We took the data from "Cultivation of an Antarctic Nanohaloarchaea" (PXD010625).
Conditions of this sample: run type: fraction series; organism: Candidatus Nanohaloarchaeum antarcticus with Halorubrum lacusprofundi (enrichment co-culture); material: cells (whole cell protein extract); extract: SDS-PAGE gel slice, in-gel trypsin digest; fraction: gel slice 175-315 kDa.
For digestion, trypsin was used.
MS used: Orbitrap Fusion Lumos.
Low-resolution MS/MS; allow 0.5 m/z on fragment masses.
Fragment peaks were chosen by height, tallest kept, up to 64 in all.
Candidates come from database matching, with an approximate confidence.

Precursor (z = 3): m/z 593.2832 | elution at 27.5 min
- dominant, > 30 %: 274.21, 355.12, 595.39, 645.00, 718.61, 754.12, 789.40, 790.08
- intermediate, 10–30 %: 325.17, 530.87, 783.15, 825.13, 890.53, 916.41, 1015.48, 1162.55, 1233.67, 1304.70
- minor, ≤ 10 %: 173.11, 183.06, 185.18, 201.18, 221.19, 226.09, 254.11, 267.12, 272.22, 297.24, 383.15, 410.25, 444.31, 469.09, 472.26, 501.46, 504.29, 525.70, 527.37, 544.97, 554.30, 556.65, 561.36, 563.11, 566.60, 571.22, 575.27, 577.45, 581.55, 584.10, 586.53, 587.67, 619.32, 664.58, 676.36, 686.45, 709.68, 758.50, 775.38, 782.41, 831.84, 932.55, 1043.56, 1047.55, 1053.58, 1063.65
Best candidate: EAAAFVEGREVDDDVR - 99%
Modified residues: none | Elemental formula: C74H116N22O29 | Explained intensity: 40% | Bonds covered: 9 of 15 | Neutral mass: 1776.828 Da
Identified fragments:
mz,ion
645.00,y11^2
754.12,y13^2
595.39,y10^2
274.21,y2
789.40,y14^2
530.87,y9^2 or b10^2
325.17,b4-H2O
825.13,y15^2
472.26,b5-H2O
504.29,y4
775.38,b8
272.22,b3
201.18,b2
619.32,y5